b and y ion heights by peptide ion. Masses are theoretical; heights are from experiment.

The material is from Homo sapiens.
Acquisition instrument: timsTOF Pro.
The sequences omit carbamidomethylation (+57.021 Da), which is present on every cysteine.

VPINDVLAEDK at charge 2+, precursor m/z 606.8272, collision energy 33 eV
262.140 / 45% "y2",
310.213 / 34% "b3",
391.182 / 27% "y3",
424.255 / 16% "b4",
462.219 / 51% "y4",
539.282 / 57% "b5",
575.304 / 100% "y5",
638.351 / 25% "b6",
674.372 / 43% "y6",
751.435 / 23% "b7",
789.399 / 37% "y7",
822.472 / 12% "b8",
903.442 / 72% "y8",
951.515 / 19% "b9",
1016.526 / 31% "y9",
1066.542 / 35% "b10",
1113.579 / 23% "y10"

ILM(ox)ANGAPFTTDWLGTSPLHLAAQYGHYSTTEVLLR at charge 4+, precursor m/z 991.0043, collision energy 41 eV
227.175 / 79% "b2",
374.211 / 88% "b3",
401.287 / 75% "y3",
445.248 / 39% "b4",
500.355 / 50% "y4",
559.291 / 81% "b5",
616.312 / 58% "b6",
629.398 / 62% "y5",
638.338 / 52% "y11++",
687.349 / 52% "b7",
730.446 / 11% "y6",
784.402 / 44% "b8",
918.525 / 22% "y8",
1081.589 / 49% "y9",
1085.076 / 32% "y19++",
1128.592 / 90% "y20++",
1179.116 / 38% "y21++",
1207.627 / 100% "y22++",
1264.169 / 64% "y23++",
1357.208 / 73% "y24++",
1372.181 / 65% "b26++",
1604.778 / 46% "b15"

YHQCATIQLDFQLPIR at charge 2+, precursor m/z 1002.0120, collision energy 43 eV
301.130 / 24% "b2",
385.256 / 56% "y3",
429.188 / 59% "b3",
498.340 / 49% "y4",
589.219 / 73% "b4",
626.398 / 56% "y5",
660.256 / 43% "b5",
761.304 / 44% "b6",
773.467 / 100% "y6",
874.388 / 59% "b7",
888.494 / 31% "y7",
1001.578 / 65% "y8",
1002.446 / 76% "b8",
1129.636 / 53% "y9",
1230.557 / 44% "b10",
1242.720 / 33% "y10",
1343.768 / 46% "y11"

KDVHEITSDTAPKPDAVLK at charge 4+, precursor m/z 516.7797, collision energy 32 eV
260.197 / 88% "y2",
305.153 / 50% "b5++",
321.695 / 68% "y6++",
343.198 / 62% "b3",
412.219 / 76% "b7++",
430.302 / 65% "y4",
480.257 / 56% "b4",
545.329 / 57% "y5",
609.299 / 100% "b5",
642.382 / 53% "y6",
770.477 / 56% "y7",
823.431 / 68% "b7",
867.530 / 42% "y8",
910.463 / 53% "b8",
1197.575 / 28% "b11",
1241.674 / 26% "y12"

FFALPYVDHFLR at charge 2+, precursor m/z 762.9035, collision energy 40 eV
288.203 / 27% "y2",
295.144 / 79% "b2",
366.181 / 85% "b3",
435.271 / 64% "y3",
479.265 / 15% "b4",
572.330 / 76% "y4",
687.357 / 27% "y5",
786.426 / 16% "y6",
949.489 / 51% "y7",
1046.542 / 100% "y8",
1159.626 / 23% "y9",
1230.663 / 56% "y10"